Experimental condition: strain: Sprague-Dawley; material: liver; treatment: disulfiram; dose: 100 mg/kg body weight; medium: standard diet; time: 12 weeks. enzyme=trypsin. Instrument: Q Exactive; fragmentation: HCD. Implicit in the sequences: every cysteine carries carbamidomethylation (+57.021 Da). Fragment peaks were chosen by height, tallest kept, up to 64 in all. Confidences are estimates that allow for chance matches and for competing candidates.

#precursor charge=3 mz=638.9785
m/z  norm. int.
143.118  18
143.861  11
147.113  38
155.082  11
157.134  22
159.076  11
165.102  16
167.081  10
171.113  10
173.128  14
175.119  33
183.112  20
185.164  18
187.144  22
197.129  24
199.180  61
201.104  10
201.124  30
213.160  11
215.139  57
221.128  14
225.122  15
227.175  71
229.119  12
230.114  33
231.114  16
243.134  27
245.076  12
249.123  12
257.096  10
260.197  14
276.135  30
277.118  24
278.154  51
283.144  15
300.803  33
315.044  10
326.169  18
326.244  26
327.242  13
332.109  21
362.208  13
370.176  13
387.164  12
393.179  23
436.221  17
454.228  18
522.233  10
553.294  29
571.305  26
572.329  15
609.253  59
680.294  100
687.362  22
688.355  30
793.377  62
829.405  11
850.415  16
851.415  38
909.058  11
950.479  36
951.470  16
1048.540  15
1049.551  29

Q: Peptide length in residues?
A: 16 residues in total.

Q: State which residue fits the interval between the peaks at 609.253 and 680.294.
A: The observed gap, 71.041, agrees with the residue mass of alanine (A), 71.037.

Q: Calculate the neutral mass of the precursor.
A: 1913.914 Da, obtained as 3 × (m/z − 1.00728).

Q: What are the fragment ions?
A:
147.113 y1 +K
278.154 y2 +M
393.179 y3 +D
609.253 y5 +SE
680.294 y6 +A
793.377 y7 +L
243.134 b2 +EL
571.305 b5 +TQV
225.122 b2-H2O
326.169 b3-H2O
454.228 b4-H2O
553.294 b5-H2O
829.405 b7-H2O
215.139 a2
332.109 int SED

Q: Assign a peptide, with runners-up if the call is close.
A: ELTQVFEFQLASEDMK, firm

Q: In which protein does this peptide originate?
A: 3-alpha-hydroxysteroid dehydrogenase (Akr1c9, P23457), residues 279 to 294.

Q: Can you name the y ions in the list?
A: y1, y2, y3, y5, y6 and y7.

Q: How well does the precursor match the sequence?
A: The expected m/z is 638.9766, making the error +2.9 ppm.

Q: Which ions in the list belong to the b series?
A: b2 and b5.